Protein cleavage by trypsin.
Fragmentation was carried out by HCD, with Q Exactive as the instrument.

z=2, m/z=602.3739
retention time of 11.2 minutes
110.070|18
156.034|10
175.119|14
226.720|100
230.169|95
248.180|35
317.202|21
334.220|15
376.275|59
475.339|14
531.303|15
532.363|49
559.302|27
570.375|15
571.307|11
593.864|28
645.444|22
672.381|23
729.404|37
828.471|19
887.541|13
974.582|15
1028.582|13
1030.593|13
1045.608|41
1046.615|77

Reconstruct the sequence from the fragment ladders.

At charge 2+, a precursor m/z of 602.3739 gives a neutral mass of 1202.733 Da.

The y ladder begins at 19.018 (water plus a proton) and is read from the C-terminus:
y1 376.275: +357.257 = K(+229.16)
y2 475.339: +99.064 = V
y3 532.363: +57.024 = G
y4 645.444: +113.081 = L/I
y6 887.541: +242.097 = a mass that would fit N + Q
The last y ion falls 316.20 short of MH+, which corresponds to S with the terminal +229.16

For the b series, read from the N-terminus and start from a proton (1.007):
b1 317.202: +316.195 = S with the terminal +229.16
b3 559.302: +242.100 = a mass that would fit N + Q
b4 672.381: +113.079 = L/I
b5 729.404: +57.023 = G
b6 828.471: +99.067 = V
Last b ion to MH+ minus water: 357.26 = K(+229.16)

So far the sequence reads (+229.16)-S[gap 242.100]LGVK(+229.16), with masses in place of the unread parts. Any L could be I.

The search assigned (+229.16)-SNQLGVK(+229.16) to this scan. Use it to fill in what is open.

NQ weighs 242.102, for the gap of 242.100.
Peptide mass: 1202.739 Da (calculated).

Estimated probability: 99%
What each peak is: tag ion = 230.169 | b1 = 317.202 | y1 = 376.275 | y2 = 475.339 | a3 = 531.303 | y3 = 532.363 | b3 = 559.302 | prec-NH3^2 = 593.864 | y4 = 645.444 | b4 = 672.381 | b5 = 729.404 | b6 = 828.471 | y6 = 887.541